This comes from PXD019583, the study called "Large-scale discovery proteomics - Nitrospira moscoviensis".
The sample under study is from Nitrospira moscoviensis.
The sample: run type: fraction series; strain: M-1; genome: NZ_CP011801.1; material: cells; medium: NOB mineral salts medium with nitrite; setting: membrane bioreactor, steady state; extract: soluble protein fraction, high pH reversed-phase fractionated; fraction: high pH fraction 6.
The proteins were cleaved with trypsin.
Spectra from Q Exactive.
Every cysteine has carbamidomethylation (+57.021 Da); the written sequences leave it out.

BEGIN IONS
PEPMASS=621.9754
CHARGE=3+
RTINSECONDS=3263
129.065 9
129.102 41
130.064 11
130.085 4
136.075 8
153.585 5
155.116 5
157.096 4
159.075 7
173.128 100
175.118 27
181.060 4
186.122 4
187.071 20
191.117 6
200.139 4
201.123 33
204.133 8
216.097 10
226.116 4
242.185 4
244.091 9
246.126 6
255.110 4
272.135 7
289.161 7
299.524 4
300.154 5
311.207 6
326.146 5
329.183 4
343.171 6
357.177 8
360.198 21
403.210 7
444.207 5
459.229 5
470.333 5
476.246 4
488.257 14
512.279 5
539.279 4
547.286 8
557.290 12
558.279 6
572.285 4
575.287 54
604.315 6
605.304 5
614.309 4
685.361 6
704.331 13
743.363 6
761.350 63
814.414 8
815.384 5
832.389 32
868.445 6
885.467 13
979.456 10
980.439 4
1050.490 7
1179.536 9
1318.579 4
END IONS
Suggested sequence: SLENLKEAFAGESQANR
Probability: 99%
Modifications: none | Chemical formula: C78H126N24O29 | Precursor mass error: -4.2 ppm | Explained intensity: 70% | Backbone bonds with an ion: 14 of 16 | Source protein: Rubrerythrin (rbr, A0A0K2GF07) | Residues: 10-26 | Order not fixed by the main ion series: S1-L2, E3-N4
Annotated peaks: 129.065 (int AG), 159.075 (int GE-CO), 173.128 (a2), 175.118 (y1), 187.071 (int GE), 201.123 (b2), 216.097 (int SQ), 242.185 (int LK), 244.091 (int EN), 272.135 (y2-NH3), 289.161 (y2), 329.183 (int KEA), 343.171 (y3-NH3), 357.177 (int LEN), 360.198 (y3), 444.207 (b4), 476.246 (int KEAF), 488.257 (y4), 539.279 (b5-H2O), 557.290 (b5), 572.285 (b11-NH3²⁺), 575.287 (y5), 704.331 (y6), 761.350 (y7), 832.389 (y8), 868.445 (b8-NH3), 885.467 (b8), 979.456 (y9), 1050.490 (y10), 1179.536 (y11)